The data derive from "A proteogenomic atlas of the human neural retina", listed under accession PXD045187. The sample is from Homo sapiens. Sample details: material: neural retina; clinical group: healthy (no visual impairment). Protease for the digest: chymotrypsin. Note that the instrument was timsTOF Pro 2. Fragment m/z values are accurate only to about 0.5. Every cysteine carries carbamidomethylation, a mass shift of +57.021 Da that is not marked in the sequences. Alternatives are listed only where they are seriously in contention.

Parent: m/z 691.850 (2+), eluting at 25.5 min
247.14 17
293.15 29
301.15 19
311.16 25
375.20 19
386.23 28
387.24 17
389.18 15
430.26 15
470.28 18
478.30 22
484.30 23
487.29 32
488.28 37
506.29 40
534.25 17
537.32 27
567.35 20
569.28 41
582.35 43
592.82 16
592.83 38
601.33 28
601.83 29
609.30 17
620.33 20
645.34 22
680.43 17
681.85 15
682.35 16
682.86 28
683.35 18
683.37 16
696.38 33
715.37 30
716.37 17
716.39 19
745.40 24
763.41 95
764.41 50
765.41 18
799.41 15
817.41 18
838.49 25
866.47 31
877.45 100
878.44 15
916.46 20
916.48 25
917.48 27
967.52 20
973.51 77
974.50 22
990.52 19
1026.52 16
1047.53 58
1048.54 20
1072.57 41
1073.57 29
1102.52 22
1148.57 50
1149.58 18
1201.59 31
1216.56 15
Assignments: 293.15 y(2)-H2O; 311.16 y(2); 375.20 b(4)-H2O; 478.30 a(5); 488.28 b(5)-H2O; 506.29 b(5); 620.33 b(6); 682.86 prec-H2O^2+; 745.40 y(6)-H2O; 763.41 y(6); 764.41 y(6) isotope; 817.41 a(8); 877.45 y(7); 878.44 y(7) isotope; 973.51 b(9); 974.50 b(9) isotope; 990.52 y(8); 1047.53 y(9); 1048.54 y(9) isotope; 1072.57 b(10); 1073.57 b(10) isotope; 1148.57 y(10); 1149.58 y(10) isotope; 1201.59 b(11)
Interpretation: SFTGLNPKQVEY 99%
PTMs: none; Formula: C63H95N15O20; Matched intensity: 50%; Protein match: Aspartate aminotransferase, cytoplasmic (GOT1, P17174); Taxon: Homo sapiens; Precursor neutral mass: 1381.685 Da; Order taken from the database: S1-F2, P7-Q9